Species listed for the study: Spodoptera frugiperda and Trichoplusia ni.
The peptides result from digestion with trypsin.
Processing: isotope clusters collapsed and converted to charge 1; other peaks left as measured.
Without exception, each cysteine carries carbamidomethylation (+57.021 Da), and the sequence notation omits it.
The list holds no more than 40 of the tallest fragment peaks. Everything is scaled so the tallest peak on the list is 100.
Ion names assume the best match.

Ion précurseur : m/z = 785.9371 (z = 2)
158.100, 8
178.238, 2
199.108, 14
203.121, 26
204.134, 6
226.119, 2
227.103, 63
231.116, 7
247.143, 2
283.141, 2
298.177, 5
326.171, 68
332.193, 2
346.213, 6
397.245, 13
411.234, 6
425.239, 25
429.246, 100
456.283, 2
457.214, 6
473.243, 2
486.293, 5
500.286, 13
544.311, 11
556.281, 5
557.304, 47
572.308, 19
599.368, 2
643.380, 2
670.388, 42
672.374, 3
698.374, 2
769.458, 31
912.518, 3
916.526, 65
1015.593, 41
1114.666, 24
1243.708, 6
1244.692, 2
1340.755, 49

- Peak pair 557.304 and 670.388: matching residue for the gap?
  They sit 113.084 apart, and that matches leucine or isoleucine (L/I) (residue mass 113.084).

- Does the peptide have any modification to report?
  None to report.

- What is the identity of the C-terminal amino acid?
  Residue: lysine (K).

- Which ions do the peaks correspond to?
  204.134 is y2 +GK | 332.193 is y4 +GA | 429.246 is y5 +P | 500.286 is y6 +A | 557.304 is y7 +G | 670.388 is y8 +L | 769.458 is y9 +V | 916.526 is y10 +F | 1015.593 is y11 +V | 1114.666 is y12 +V | 1243.708 is y13 +E | 1340.755 is y14 +P | 231.116 is b2 +MV | 457.214 is b4 +PE | 556.281 is b5 +V | 203.121 is a2 | 199.108 is internal PE-CO | 226.119 is internal GAP | 227.103 is internal PE | 247.143 is internal VF | 283.141 is internal GAPG | 326.171 is internal VPE | 346.213 is internal VVF | 425.239 is internal VPEV | 572.308 is internal PEVVF

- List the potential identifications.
  MVPEVVFVLGAPGAGK (99%)

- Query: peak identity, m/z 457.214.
  The ion at m/z 457.214 is b4, corresponding to the first 4 residues (MVPE), charge 1+.

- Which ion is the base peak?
  m/z 429.246 is y5: the last 5 residues (PGAGK), charge 1+.

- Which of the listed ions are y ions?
  y2, y4, y5, y6, y7, y8, y9, y10, y11, y12, y13 and y14.

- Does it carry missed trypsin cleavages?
  Missed cleavages: none.